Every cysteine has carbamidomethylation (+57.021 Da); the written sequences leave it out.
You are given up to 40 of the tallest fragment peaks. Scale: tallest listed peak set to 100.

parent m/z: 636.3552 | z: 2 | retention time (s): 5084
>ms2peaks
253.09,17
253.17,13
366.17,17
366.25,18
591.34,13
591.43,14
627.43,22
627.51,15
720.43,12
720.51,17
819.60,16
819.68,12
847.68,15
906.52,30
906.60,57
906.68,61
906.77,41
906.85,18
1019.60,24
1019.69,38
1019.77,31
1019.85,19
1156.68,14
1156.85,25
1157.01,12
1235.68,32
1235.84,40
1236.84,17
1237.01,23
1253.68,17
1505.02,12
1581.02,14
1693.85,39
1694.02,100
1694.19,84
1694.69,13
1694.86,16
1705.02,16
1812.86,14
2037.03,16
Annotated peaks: 720.51 y6+ | 819.60 y7+ | 906.68 y8+ | 1019.69 y9+ | 1156.85 y10+ | 253.09 b2+ | 366.25 b3+ | 627.43 precursor-H2O++
Sequence: DHLSVFEIAIK (more likely than not, 65%)

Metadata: The study's record names Mycoplasmoides genitalium G37 and Mycoplasma mycoides subsp. capri str. GM12. The sample: strain: JCVI-Syn3A; material: membrane-enriched cell fraction; genotype: synthetic minimal genome; medium: SP4 medium with 3 mg/mL maltose; time: stationary phase; extract: trypsin/Lys-C digest, C18 cleanup. Protease used: trypsin. Instrument = LTQ Orbitrap Velos Pro. MS2 resolution: low (0.5 m/z tolerance).